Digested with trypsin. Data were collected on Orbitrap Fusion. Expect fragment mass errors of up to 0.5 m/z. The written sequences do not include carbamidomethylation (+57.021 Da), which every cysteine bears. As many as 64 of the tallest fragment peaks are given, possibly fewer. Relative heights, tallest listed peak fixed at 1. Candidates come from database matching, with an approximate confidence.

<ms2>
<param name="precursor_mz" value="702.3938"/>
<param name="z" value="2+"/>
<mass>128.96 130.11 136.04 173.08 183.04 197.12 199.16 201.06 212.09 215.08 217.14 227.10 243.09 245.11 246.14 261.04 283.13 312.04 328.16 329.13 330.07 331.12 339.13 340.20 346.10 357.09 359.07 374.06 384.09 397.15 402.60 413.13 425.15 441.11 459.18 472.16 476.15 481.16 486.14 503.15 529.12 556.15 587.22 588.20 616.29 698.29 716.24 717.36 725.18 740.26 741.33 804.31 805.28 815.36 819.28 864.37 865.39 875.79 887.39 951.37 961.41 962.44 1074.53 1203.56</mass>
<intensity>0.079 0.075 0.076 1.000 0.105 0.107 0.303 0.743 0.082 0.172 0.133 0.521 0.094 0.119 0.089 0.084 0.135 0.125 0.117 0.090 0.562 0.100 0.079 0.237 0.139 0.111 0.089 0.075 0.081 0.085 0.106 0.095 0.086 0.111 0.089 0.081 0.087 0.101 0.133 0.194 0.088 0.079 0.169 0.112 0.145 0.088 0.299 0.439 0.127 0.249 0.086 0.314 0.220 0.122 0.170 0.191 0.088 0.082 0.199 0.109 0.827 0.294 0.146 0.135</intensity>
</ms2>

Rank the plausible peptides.
SIELPFTLQEVK
Confidence in the match: confident
Alternatives: none

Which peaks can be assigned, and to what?
173.08 (a2), 961.41 (y8), 201.06 (b2), 330.07 (b3), 717.36 (y6), 962.44 (y8 isotope), 503.15 (y4), 864.37 (y7), 1074.53 (y9), 616.29 (y5), 1203.56 (y10), 486.14 (y4-NH3), 312.04 (b3-H2O), 357.09 (y3-H2O), 183.04 (b2-H2O), 481.16 (y8++), 359.07 (y6++), 246.14 (y2), 865.39 (y7 isotope), 425.15 (b4-H2O), 128.96 (y1-H2O)

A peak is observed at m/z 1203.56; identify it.
m/z 1203.56 = y10; the last 10 residues (ELPFTLQEVK), charge 1+.

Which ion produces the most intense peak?
m/z 173.08 is assigned as a2, that is, the first 2 residues (SI), charge 1+, minus CO.